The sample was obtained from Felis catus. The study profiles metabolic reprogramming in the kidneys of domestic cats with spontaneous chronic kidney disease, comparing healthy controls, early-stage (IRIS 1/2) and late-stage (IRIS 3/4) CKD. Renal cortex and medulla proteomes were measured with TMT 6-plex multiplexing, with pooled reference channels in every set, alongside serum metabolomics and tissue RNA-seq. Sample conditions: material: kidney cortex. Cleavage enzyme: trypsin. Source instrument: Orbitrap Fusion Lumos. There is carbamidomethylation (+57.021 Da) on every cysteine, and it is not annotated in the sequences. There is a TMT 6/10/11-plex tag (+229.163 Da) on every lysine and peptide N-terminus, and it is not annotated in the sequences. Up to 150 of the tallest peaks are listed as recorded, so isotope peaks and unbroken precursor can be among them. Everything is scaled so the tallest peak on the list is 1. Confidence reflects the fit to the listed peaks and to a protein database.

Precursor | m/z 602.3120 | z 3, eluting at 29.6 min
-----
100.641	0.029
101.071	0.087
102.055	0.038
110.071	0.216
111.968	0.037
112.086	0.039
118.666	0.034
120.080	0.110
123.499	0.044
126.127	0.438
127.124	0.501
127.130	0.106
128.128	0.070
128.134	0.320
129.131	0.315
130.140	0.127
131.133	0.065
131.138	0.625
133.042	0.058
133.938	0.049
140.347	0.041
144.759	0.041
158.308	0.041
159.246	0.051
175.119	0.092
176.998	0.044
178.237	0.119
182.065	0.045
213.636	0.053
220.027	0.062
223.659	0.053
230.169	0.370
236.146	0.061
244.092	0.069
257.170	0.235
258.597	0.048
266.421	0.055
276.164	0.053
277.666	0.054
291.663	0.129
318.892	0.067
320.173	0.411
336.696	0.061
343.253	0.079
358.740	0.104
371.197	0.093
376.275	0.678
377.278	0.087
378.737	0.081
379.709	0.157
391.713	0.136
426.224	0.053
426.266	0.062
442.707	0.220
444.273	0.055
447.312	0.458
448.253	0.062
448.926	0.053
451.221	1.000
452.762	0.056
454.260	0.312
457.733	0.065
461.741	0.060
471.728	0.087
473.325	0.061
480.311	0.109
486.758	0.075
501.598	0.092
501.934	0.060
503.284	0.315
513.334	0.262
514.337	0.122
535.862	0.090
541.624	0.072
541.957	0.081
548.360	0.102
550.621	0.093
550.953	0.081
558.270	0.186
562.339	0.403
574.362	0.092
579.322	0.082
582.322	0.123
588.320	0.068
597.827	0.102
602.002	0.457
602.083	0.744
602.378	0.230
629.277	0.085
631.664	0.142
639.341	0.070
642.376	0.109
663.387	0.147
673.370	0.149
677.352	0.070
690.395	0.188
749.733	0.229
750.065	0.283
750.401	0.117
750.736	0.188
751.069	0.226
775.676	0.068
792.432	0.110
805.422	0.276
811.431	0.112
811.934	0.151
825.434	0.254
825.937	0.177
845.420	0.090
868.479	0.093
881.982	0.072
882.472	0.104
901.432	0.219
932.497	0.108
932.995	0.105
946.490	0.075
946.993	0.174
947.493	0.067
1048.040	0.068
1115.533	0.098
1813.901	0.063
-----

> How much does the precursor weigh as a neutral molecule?
The expression (m/z − 1.00728) × 3 evaluates to 1803.914 Da.

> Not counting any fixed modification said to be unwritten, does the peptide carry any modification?
No reportable modification.

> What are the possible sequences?
SHQGFDVDQDAK - confident, 99%

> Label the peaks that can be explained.
y1	376.275
y2	447.312
y3	562.339
y4	690.395
y5	805.422
b2	454.260
b3	582.322
b3++	291.663
b4	639.341
b4++	320.173
b6	901.432
b6++	451.221
b8	1115.533
b8++	558.270
y4-NH3	673.370
y4-H2O++	336.696
b6-NH3++	442.707
a2	426.266
int. DQ	244.092
immonium Q	101.071
immonium H	110.071
immonium F	120.080
cleaved tag	230.169
reporter ion	126.127
reporter ion	127.124
reporter ion	127.130
reporter ion	128.128
reporter ion	128.134
reporter ion	129.131
reporter ion	130.140
reporter ion	131.133
reporter ion	131.138
y1 isotope	377.278

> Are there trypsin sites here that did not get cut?
Missed cleavages: none.

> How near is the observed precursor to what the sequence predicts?
Theoretical m/z = 602.3125, thus error = -0.9 ppm.